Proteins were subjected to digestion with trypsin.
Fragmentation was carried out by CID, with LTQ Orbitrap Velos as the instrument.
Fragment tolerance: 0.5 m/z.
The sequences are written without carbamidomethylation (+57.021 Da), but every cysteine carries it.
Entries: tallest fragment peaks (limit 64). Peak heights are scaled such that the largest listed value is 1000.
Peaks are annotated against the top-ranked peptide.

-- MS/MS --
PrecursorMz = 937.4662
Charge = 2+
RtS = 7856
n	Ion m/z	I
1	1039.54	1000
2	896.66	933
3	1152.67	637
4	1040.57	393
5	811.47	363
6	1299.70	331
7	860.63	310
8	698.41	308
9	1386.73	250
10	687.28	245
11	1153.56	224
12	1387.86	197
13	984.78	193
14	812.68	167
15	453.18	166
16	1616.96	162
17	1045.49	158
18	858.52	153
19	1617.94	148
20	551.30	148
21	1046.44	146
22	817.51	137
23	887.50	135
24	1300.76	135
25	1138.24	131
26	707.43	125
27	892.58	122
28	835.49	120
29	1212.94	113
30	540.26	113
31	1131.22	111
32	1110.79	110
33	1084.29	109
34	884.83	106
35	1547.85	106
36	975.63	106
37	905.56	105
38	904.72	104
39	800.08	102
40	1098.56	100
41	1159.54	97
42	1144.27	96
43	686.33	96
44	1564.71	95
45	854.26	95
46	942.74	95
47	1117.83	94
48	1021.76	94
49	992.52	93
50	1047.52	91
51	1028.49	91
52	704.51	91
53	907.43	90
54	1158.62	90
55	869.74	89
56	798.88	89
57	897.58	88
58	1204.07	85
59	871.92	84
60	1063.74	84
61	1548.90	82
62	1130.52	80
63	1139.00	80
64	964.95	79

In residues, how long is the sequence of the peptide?
The peptide has 15 residues.

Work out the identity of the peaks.
551.30 -> y4, 698.41 -> y5 +M[+15.9949], 811.47 -> y6 +L, 1039.54 -> y8 +DL, 1152.67 -> y9 +I, 1299.70 -> y10 +F, 1386.73 -> y11 +S, 1616.96 -> y13 +TE, 835.49 -> b7, 1564.71 -> b13, 1045.49 -> b9-H2O, 1158.62 -> b10-H2O, 1159.54 -> b10-NH3, 1040.57 -> y8 13C, 1153.56 -> y9 13C, 1300.76 -> y10 13C, 1387.86 -> y11 13C, 1617.94 -> y13 13C

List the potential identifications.
* QETESFIDLLM[+15.9949]QIYK (very high, 99%)

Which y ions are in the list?
y4, y5, y6, y8, y9, y10, y11 and y13.

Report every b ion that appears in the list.
b7 and b13.

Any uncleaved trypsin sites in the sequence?
Missed sites: 0.

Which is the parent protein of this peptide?
Cytochrome P450 83B1 (CYP83B1, O65782), residues 262 to 276; it is shared, with other genes numbering 2.